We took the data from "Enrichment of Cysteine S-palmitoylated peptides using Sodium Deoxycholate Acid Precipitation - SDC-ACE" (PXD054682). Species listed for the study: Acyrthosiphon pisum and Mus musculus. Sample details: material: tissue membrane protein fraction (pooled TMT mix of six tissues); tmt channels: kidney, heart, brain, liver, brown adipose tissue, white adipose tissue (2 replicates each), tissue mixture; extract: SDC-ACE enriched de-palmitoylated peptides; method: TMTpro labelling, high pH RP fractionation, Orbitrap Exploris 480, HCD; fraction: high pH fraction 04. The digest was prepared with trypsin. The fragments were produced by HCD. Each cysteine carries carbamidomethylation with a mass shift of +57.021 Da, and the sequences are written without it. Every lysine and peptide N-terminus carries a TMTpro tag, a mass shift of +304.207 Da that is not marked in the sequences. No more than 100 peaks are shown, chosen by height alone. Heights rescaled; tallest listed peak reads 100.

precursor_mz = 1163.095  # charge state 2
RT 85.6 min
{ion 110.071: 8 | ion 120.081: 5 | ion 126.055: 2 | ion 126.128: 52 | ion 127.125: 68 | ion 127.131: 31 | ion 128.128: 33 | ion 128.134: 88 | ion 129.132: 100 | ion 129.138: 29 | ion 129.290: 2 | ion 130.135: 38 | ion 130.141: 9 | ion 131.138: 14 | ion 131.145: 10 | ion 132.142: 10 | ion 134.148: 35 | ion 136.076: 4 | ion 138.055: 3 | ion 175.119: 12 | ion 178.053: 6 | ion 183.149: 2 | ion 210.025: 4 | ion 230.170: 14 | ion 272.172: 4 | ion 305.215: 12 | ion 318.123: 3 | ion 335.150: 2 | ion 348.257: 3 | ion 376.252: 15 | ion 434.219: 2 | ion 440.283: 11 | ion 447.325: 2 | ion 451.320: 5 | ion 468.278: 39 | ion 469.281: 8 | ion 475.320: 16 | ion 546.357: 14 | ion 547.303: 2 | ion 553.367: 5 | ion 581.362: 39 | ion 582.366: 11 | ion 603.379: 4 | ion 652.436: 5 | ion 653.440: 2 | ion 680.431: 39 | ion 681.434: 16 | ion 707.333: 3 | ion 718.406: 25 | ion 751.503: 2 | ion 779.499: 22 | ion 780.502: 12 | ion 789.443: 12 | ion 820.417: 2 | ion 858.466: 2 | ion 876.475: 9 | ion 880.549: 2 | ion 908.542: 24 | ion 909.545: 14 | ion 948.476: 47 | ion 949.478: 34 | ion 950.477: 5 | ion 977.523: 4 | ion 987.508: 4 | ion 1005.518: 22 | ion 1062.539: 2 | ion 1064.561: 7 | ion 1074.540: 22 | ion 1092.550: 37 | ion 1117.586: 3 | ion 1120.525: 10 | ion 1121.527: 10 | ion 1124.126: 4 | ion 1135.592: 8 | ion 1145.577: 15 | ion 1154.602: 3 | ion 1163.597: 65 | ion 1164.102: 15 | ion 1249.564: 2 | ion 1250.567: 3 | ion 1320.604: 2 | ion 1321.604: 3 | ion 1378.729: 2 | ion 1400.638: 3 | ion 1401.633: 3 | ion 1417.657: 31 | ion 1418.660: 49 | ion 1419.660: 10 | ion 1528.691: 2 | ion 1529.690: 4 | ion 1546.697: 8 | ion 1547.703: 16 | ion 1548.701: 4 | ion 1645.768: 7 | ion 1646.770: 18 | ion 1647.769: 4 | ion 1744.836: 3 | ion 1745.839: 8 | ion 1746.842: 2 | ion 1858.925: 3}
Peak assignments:
* 175.119 = y1
* 335.150 = y2
* 434.219 = y3
* 547.303 = y4
* 707.333 = y5
* 820.417 = y6
* 948.476 = y8
* 1120.525 = y10
* 1249.564 = y11
* 1320.604 = y12
* 1417.657 = y13
* 1546.697 = y14
* 1645.768 = y15
* 1744.836 = y16
* 468.278 = b1
* 581.362 = b2
* 680.431 = b3
* 779.499 = b4
* 908.542 = b5
* 318.123 = y2-NH3
* 1400.638 = y13-NH3
* 1528.691 = y14-H2O
* 440.283 = a1
* 553.367 = a2
* 652.436 = a3
* 751.503 = a4
* 880.549 = a5
* 136.076 = imm(Y)
* 305.215 = intact tag
* 126.128 = reporter
* 127.125 = reporter
* 127.131 = reporter
* 128.128 = reporter
* 128.134 = reporter
* 129.132 = reporter
* 129.138 = reporter
* 130.135 = reporter
* 130.141 = reporter
* 131.138 = reporter
* 131.145 = reporter
* 132.142 = reporter
* 134.148 = reporter
* 469.281 = b1 isotope
* 582.366 = b2 isotope
* 653.440 = a3 isotope
* 681.434 = b3 isotope
* 780.502 = b4 isotope
* 909.545 = b5 isotope
* 949.478 = y8 isotope
* 950.477 = y8 2nd isotope
* 1121.527 = y10 isotope
* 1321.604 = y12 isotope
* 1401.633 = y13-NH3 isotope
* 1418.660 = y13 isotope
* 1419.660 = y13 2nd isotope
* 1529.690 = y14-H2O isotope
Interpretation: YLVVEPAEGDGALCLVCR (firm)
Chemical formula: C95[13C]7H166N24[15N]2O31S2; Monoisotopic mass: 2324.1829 Da; Share of listed intensity explained: 71%; Protein: EPM2A-interacting protein 1 (Epm2aip1, Q8VEH5); Taxon: Mus musculus; Order not shown by the fragments: G9-D10, G11-A12